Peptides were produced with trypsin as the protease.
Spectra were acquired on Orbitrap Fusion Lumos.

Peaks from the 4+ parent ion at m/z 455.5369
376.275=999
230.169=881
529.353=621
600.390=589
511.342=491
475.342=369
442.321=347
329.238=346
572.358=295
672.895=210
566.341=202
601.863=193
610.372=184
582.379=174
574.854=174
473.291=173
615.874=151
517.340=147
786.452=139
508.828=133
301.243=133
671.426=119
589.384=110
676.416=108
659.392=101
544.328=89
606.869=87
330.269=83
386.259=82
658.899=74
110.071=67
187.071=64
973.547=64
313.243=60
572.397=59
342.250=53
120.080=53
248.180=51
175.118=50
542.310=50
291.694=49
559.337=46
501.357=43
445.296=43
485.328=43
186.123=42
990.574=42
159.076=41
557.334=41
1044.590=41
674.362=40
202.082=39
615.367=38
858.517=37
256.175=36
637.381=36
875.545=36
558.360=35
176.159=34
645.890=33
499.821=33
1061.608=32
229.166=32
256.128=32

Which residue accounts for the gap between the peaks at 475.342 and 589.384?
The separation is 114.042, consistent with asparagine (N) at residue mass 114.043.

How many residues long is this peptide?
Its length is 11 residues.

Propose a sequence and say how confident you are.
[TMT6plex]-VLSAADK[TMT6plex]SNVK[TMT6plex]
Certainty: 99%

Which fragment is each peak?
{"159.076": "internal-SA", "187.071": "internal-AD", "202.082": "internal-SN", "230.169": "cleaved tag", "301.243": "a1", "329.238": "b1", "376.275": "y1", "442.321": "b2", "445.296": "internal-K[TMT6plex]S", "473.291": "internal-DK[TMT6plex]", "475.342": "y2", "501.357": "a3", "508.828": "y5-NH3^2", "511.342": "b3-H2O", "517.340": "y5^2", "529.353": "b3", "544.328": "internal-ADK[TMT6plex]", "559.337": "internal-K[TMT6plex]SN", "566.341": "y6-NH3^2", "572.358": "b7^2", "572.397": "a4", "574.854": "y6^2", "582.379": "b4-H2O", "589.384": "y3", "600.390": "b4", "601.863": "y7-NH3^2", "606.869": "b8-H2O^2", "610.372": "y7^2", "615.367": "internal-AADK[TMT6plex]", "615.874": "b8^2", "637.381": "y8-NH3^2", "645.890": "y8^2", "659.392": "y4-NH3", "671.426": "b5", "672.895": "b9^2", "674.362": "internal-DK[TMT6plex]SN", "676.416": "y4", "786.452": "b6"}

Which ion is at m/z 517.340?
The signal at m/z 517.340 is annotated y5^2: the last 5 residues (KSNVK), charge 2+.